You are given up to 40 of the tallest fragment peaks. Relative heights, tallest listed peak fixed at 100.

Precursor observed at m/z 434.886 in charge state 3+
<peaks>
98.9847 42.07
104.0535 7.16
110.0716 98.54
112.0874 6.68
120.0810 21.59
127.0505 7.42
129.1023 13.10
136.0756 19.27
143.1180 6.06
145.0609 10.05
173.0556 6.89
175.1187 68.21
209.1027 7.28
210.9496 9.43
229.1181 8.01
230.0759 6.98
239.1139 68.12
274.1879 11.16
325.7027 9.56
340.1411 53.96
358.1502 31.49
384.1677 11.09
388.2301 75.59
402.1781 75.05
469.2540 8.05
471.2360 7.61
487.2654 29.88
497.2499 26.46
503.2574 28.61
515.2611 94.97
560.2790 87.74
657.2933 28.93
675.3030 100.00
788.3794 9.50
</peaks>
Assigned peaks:
imm(H) 110.0716
imm(R-NH3) 112.0874
imm(Y) 136.0756
DG-CO internal 145.0609
DG internal 173.0556
y1 175.1187
LD internal 229.1181
DN internal 230.0759
b2 239.1139
y2 274.1879
b3-H2O 384.1677
y3 388.2301
b3 402.1781
a4 487.2654
b4-H2O 497.2499
y4 503.2574
b4 515.2611
y5 560.2790
y6-H2O 657.2933
y6 675.3030
Call: HTYLLDGDNVR - 0.99
Chemical formula: C56H87N17O19
Calculated mass: 1301.6364 Da
Species: Caulobacter vibrioides
Measured neutral mass: 1301.636 Da

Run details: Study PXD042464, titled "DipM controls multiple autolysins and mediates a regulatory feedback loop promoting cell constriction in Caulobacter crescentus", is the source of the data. This one is from Caulobacter vibrioides. Experimental condition: strain: NA1000 derivative; material: cells; extract: anti-FLAG co-immunoprecipitation after formaldehyde crosslinking. The peptides result from digestion with trypsin. Measured on Q Exactive Plus (HCD).